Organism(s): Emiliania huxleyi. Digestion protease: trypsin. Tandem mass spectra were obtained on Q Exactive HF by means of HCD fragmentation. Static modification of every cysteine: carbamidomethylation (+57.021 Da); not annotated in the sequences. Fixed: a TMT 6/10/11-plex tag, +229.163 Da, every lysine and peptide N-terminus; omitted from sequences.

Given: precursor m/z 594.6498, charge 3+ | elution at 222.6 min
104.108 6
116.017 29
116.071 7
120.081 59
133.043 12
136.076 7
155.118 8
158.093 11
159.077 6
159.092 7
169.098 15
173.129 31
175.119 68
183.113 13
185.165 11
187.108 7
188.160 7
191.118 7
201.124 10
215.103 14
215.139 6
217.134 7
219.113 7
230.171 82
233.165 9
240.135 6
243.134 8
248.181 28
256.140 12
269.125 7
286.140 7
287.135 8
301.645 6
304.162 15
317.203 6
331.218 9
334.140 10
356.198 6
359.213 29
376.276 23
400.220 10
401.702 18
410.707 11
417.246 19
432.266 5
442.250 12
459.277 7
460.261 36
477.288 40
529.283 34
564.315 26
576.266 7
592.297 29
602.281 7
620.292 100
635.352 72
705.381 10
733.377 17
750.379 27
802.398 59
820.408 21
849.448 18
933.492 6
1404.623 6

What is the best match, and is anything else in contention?
- ETCLSIVDAFLER [secure, 99%]

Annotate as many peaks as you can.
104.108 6 unassigned
116.017 29 unassigned
116.071 7 unassigned
120.081 59 F immonium
133.043 12 C(cam) immonium
136.076 7 unassigned
155.118 8 unassigned
158.093 11 y1-NH3
159.077 6 unassigned
159.092 7 unassigned
169.098 15 unassigned
173.129 31 LS-CO internal
175.119 68 y1
183.113 13 LS-H2O internal
185.165 11 unassigned
187.108 7 VD-CO internal
188.160 7 unassigned
191.118 7 AF-CO internal
201.124 10 LS internal
215.103 14 VD internal
215.139 6 LE-CO internal
217.134 7 unassigned
219.113 7 AF internal
230.171 82 cleaved tag
233.165 9 unassigned
240.135 6 unassigned
243.134 8 LE internal
248.181 28 unassigned
256.140 12 unassigned
269.125 7 unassigned
286.140 7 VDA internal
287.135 8 y2-NH3
301.645 6 unassigned
304.162 15 y2
317.203 6 unassigned
331.218 9 a1
334.140 10 DAF internal
356.198 6 unassigned
359.213 29 b1
376.276 23 unassigned
400.220 10 y3-NH3
401.702 18 unassigned
410.707 11 unassigned
417.246 19 y3
432.266 5 a2
442.250 12 b2-H2O
459.277 7 unassigned
460.261 36 b2
477.288 40 unassigned
529.283 34 unassigned
564.315 26 y4
576.266 7 unassigned
592.297 29 a3
602.281 7 b3-H2O
620.292 100 b3
635.352 72 y5
705.381 10 a4
733.377 17 b4
750.379 27 y6
802.398 59 b5-H2O
820.408 21 b5
849.448 18 y7
933.492 6 b6
1404.623 6 unassigned